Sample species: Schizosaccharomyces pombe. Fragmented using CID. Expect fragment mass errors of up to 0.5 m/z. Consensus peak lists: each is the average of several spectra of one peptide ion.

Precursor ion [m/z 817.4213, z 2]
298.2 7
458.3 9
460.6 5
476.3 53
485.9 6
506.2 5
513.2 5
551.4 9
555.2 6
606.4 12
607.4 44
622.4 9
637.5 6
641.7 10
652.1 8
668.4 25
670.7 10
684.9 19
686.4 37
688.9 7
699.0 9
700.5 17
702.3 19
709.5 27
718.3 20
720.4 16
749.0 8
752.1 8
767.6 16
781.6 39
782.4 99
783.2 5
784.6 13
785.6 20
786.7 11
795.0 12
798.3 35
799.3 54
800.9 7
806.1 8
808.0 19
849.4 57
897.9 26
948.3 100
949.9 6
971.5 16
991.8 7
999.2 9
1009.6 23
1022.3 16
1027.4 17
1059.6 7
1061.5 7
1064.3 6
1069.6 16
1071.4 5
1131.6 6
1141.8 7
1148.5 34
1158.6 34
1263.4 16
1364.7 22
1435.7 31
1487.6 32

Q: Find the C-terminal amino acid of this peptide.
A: Lysine (K).

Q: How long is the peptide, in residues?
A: It contains 15 residues.

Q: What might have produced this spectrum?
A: VVATDSIVELMEAEK (0.99)

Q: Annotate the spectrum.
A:
a5 or y4-H2O 458.3
y4 476.3
b6-H2O 555.2
y5 607.4
b7-H2O 668.4
b7 686.4
y6-H2O 702.3
y13-H2O^2 709.5
y13^2 718.3
y6 720.4
b8 785.6
b8 isotope 786.7
y7 849.4
y8 948.3
b10-H2O 1009.6
b10 1027.4
y9 1061.5
y10-NH3 1131.6
y10 1148.5
b11 1158.6
y11 1263.4
y12 1364.7
y13 1435.7
b14 1487.6

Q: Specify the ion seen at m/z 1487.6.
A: That's b14 at m/z 1487.6, in other words the first 14 residues (VVATDSIVELMEAE), charge 1+.

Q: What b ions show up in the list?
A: b7, b8, b10, b11 and b14.